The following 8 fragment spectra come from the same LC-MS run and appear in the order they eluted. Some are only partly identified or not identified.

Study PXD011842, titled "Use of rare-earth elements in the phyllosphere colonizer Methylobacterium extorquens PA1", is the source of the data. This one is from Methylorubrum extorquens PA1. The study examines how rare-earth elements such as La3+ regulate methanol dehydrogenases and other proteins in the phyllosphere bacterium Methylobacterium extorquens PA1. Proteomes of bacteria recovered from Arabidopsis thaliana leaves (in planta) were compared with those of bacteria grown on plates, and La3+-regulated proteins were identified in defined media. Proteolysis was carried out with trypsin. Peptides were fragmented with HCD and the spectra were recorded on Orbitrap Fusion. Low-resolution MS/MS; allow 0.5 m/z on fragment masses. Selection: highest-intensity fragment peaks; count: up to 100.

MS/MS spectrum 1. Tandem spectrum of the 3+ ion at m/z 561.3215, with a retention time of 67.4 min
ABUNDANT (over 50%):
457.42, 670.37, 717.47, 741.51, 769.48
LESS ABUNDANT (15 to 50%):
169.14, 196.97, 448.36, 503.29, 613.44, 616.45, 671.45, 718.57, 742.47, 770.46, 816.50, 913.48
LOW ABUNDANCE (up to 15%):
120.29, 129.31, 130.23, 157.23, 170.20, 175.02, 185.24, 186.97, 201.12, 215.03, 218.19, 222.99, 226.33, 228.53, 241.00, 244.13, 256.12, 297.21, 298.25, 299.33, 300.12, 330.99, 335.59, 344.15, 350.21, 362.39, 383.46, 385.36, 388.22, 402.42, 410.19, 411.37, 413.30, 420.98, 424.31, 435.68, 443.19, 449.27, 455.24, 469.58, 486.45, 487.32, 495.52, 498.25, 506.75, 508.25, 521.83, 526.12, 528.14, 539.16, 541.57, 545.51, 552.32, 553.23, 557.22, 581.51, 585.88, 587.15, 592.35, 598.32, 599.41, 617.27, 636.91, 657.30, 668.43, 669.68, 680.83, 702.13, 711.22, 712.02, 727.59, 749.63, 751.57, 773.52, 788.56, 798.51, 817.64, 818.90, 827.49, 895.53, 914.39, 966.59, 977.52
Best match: RVEIDGVPVTIN[+0.9840]GIAK - 98%
Monoisotopic mass: 1680.9410 Da; Precursor mass error: +1.0 ppm; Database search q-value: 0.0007; Species: Methylorubrum extorquens; Observed mass: 1680.943 Da; Order not fixed by the main ion series: R1-V2, E3-I4, G13-I14, A15-K16
Annotation: [(218.19, "y2"), (388.22, "y4"), (503.29, "y5"), (616.45, "y6"), (717.47, "y7"), (816.50, "y8"), (913.48, "y9"), (457.42, "y9++"), (256.12, "b2"), (498.25, "b4"), (613.44, "b5"), (670.37, "b6"), (769.48, "b7"), (201.12, "y2-NH3"), (598.32, "y6-H2O"), (448.36, "y9-H2O++"), (617.27, "y6 isotope"), (671.45, "b6 isotope"), (718.57, "y7 isotope"), (770.46, "b7 isotope"), (817.64, "y8 isotope"), (914.39, "y9 isotope")]

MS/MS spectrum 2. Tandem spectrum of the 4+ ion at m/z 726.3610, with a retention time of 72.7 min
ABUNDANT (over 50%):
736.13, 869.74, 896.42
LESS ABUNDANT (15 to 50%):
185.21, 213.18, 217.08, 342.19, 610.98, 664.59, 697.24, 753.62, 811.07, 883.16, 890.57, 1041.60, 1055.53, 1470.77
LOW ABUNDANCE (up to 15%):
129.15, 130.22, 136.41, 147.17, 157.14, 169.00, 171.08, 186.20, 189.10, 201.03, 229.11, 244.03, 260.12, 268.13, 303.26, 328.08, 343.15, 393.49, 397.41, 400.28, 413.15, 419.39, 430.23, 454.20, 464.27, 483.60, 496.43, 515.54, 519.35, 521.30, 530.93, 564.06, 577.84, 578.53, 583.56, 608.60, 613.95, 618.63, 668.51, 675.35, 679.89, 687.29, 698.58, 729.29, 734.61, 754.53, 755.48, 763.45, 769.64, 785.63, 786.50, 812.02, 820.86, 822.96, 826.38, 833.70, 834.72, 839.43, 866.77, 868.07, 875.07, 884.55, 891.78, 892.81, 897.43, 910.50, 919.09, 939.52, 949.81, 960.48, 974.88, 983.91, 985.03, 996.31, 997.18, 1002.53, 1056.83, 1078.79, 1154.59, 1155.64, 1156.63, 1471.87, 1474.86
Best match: SEGYIRDYAVQDLGN[+0.9840]GRTEFQIELK - 80%; else SEGYIRDYAVQDLGNGRTEFQ[+0.9840]IELK - 5%
Species: Methylorubrum extorquens; Observed mass: 2901.415 Da
Annotation (top candidate): [(147.17, "y1"), (260.12, "y2"), (668.51, "y11++"), (697.24, "y12++"), (753.62, "y13++"), (811.07, "y14++"), (875.07, "y15++"), (1041.60, "y18++"), (822.96, "y21+++"), (896.42, "y23+++"), (217.08, "b2"), (1055.53, "b9"), (1154.59, "b10"), (129.15, "y1-H2O"), (189.10, "a2"), (577.84, "b10++ or y15-H2O+++"), (610.98, "y10++ or y16-H2O+++")]

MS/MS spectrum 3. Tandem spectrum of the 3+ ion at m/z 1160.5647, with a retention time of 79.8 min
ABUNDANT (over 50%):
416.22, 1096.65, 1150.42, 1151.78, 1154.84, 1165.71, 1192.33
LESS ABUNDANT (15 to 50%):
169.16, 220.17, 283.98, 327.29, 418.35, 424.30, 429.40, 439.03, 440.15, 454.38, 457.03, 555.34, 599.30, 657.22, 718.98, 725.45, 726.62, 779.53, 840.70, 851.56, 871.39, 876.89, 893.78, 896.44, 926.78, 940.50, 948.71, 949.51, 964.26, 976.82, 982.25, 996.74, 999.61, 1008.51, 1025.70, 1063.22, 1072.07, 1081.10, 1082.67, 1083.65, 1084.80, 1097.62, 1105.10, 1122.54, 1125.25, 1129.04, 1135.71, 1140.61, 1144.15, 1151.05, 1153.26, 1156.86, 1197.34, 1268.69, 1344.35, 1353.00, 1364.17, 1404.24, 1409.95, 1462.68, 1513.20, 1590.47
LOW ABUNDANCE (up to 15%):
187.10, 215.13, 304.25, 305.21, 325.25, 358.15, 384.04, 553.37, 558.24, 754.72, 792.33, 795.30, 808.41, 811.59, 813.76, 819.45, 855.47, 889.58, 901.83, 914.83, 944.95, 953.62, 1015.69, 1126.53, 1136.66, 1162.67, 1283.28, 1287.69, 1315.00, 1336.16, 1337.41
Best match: DANGVVVHNEDREIMTDMDQLPFVTSVYKR as its M+1 isotope - 45%; else DANGVVVHN[+0.9840]EDREIMTDMDQLPFVTSVYKR - 20%
Observed mass: 3478.672 Da (M+1 peak)
Annotation (top candidate): [(999.61, "y8"), (1096.65, "y9"), (725.45, "y18+++"), (1344.35, "y22++"), (1462.68, "y24++"), (187.10, "b2"), (358.15, "b4"), (457.03, "b5"), (792.33, "b8"), (1150.42, "b11"), (840.70, "b15++"), (948.71, "b17++"), (1135.71, "b20++"), (1192.33, "b21++"), (169.16, "b2-H2O"), (440.15, "b5-NH3"), (1097.62, "y9 isotope")]

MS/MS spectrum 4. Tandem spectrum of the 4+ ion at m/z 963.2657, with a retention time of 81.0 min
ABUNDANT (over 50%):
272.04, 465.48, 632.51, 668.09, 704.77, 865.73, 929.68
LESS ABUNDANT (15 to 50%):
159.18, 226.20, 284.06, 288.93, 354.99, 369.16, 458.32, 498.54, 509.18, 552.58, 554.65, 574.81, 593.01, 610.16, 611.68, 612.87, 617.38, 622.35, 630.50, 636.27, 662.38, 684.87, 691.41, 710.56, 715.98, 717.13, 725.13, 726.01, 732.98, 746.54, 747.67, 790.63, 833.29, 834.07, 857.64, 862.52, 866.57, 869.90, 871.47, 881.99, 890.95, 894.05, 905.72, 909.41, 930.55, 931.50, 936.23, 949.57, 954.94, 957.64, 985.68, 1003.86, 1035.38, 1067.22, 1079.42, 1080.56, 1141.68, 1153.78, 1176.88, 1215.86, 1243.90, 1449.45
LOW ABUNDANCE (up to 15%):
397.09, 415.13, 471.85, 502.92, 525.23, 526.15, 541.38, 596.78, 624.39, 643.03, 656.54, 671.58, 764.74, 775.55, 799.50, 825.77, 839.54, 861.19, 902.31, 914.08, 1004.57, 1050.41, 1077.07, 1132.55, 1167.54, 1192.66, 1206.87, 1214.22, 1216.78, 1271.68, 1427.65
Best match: VRPQNTLPTANAALPADIPGAPADPLASTVPQM[+15.9949]TAIPR as its M+1 isotope - 90%
Monoisotopic mass: 3848.0255 Da; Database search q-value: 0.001; Species: Methylorubrum extorquens; Observed mass: 3849.034 Da (M+1 peak); Order not fixed by the main ion series: V1-N11, L14-I18, G20-A21, P22-D24, P25-V30, P31-Q32, M33-I36, P37-R38
Annotation: [(272.04, "y2"), (704.77, "y6"), (929.68, "y8"), (465.48, "y8++"), (954.94, "y19++"), (1003.86, "y20++"), (1192.66, "b11"), (632.51, "b12++"), (668.09, "b13++"), (1035.38, "b21++"), (1176.88, "b24++"), (930.55, "y8 isotope")]

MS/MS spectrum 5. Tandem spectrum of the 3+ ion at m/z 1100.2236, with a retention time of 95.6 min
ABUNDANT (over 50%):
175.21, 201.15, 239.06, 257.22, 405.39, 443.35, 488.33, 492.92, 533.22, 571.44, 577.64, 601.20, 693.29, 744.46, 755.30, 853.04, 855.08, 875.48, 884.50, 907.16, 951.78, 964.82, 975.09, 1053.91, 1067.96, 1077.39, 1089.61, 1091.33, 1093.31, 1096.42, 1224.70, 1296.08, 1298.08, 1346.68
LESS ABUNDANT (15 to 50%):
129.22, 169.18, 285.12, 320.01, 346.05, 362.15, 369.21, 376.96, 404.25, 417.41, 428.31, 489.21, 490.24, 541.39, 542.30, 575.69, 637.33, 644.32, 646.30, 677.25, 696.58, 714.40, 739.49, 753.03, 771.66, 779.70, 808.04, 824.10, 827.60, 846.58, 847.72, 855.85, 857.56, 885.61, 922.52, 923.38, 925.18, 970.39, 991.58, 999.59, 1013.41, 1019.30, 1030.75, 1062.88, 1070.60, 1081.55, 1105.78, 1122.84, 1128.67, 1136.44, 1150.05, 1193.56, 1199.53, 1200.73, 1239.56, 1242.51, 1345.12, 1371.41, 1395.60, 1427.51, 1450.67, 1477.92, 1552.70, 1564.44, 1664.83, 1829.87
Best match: SRVTVDGVVAVVDGPAVAAGMFAEDPDALANQR as its M+1 isotope - 99%
Monoisotopic mass: 3296.6459 Da; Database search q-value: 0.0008; Observed mass: 3297.649 Da (M+1 peak); Order not fixed by the main ion series: S1-V9, V11-G20, P26-L29, N31-Q32
Annotation: [(175.21, "y1"), (417.41, "y3"), (488.33, "y4"), (884.50, "y8"), (999.59, "y9"), (1128.67, "y10"), (1199.53, "y11"), (1346.68, "y12"), (1477.92, "y13"), (739.49, "y13++"), (1193.56, "y24++"), (492.92, "b10++"), (1150.05, "b24++"), (1829.87, "y18-NH3"), (489.21, "y4 isotope"), (885.61, "y8 isotope")]

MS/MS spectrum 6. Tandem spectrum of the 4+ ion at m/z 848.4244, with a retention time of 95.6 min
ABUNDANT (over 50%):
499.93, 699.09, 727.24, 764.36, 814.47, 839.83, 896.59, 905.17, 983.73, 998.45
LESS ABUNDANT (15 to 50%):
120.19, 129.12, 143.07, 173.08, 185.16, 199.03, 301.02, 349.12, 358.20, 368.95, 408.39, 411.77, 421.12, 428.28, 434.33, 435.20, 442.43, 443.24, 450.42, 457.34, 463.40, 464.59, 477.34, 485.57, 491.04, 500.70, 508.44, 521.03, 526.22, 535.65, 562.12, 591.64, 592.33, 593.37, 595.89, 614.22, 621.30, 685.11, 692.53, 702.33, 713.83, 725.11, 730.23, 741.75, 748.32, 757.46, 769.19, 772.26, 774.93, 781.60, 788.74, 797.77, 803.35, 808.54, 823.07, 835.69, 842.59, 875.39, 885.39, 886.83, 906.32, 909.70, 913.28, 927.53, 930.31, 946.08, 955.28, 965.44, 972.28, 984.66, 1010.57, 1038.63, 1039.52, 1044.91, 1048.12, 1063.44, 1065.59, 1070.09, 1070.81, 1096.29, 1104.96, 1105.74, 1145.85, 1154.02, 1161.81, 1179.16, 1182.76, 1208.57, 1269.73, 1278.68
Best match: EDDRQAVIAALNEGVIDVIVSDHN[+0.9840]PQDVETK - 30%; else EDDRQAVIAALN[+0.9840]EGVIDVIVSDHNPQDVETK - 10%; else EDDRQAVIAALNEGVIDVIVSDHNPQ[+0.9840]DVETK - 10%
Observed mass: 3389.668 Da
Annotation (top candidate): [(983.73, "y18++"), (1048.12, "y19++"), (1161.81, "y21++"), (774.93, "y21+++"), (358.20, "b6++"), (814.47, "b7"), (927.53, "b8"), (464.59, "b8++"), (998.45, "b9"), (499.93, "b9++"), (535.65, "b10++"), (1182.76, "b11"), (129.12, "y1-H2O"), (702.33, "y6-NH3"), (1278.68, "b12-H2O"), (946.08, "b18-H2O++ or y17-H2O++"), (955.28, "y17++ or b18++"), (1104.96, "b21++ or y20++")]

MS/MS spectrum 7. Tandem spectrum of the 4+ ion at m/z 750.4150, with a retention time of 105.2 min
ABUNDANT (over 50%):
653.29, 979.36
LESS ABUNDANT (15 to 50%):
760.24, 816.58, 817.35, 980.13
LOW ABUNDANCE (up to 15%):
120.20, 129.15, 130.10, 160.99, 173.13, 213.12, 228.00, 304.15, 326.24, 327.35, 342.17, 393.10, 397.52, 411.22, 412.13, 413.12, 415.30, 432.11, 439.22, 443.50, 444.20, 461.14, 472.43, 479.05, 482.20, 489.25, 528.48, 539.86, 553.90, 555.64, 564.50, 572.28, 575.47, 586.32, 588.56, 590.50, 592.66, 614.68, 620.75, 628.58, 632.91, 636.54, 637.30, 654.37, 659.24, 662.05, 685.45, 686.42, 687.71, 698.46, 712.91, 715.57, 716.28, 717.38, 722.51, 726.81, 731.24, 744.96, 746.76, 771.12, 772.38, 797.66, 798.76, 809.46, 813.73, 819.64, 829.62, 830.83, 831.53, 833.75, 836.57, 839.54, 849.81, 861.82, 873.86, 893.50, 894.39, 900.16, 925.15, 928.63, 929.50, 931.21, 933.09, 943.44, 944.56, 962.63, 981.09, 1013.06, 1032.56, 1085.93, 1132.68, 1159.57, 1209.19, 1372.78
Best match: [+43.0058]-ALGGIKDMGGVPDLLFVIDTNKEQLAIK - 85%
Monoisotopic mass: 2997.6209 Da; Precursor mass error: +3.3 ppm; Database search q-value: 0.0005; Species: Methylorubrum extorquens; Observed mass: 2997.631 Da; Order not fixed by the main ion series: L2-G4, I5-D7, M8-V11, P12-L14, F16-I18, D19-N21, K22-E23, Q24-K28
Annotation: [(572.28, "y5"), (829.62, "y7"), (1159.57, "y10"), (760.24, "y13++"), (816.58, "y14++"), (979.36, "y17++"), (653.29, "y17+++"), (962.63, "y27+++"), (342.17, "b4"), (698.46, "b7"), (129.15, "y1-H2O"), (686.42, "y18+++ or y12++"), (943.44, "b10 or y8"), (120.20, "imm(F)")]

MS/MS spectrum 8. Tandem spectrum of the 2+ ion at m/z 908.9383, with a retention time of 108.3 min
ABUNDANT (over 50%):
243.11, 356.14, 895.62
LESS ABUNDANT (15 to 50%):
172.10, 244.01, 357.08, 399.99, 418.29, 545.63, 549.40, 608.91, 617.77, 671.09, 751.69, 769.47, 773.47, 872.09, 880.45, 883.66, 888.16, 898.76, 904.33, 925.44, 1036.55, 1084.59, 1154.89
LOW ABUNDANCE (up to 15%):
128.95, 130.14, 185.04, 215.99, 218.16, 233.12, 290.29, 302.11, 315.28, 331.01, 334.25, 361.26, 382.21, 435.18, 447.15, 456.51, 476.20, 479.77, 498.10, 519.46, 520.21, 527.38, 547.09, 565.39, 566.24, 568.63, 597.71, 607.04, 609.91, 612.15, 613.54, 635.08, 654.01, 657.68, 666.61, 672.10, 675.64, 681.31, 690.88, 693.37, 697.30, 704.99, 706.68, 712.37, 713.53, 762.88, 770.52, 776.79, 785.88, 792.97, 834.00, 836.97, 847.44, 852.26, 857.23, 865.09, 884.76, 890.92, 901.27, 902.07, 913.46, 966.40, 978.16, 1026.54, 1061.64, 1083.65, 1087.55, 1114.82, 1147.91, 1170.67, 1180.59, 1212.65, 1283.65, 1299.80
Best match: [+43.0058]-GAALYSQWQGFFEAAK - 90%
Monoisotopic mass: 1815.8580 Da; Precursor mass error: +2.2 ppm; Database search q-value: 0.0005; Species: Methylorubrum extorquens; Observed mass: 1815.862 Da; Order not fixed by the main ion series: G1-A2, Y5-Q7, W8-Q9, E13-A14, A15-K16
Annotation: [(218.16, "y2"), (418.29, "y4"), (565.39, "y5"), (712.37, "y6"), (769.47, "y7"), (1083.65, "y9"), (172.10, "b2"), (243.11, "b3"), (356.14, "b4"), (130.14, "y1-NH3"), (880.45, "y8-NH3"), (1087.55, "b10-H2O"), (357.08, "b4 isotope"), (770.52, "y7 isotope")]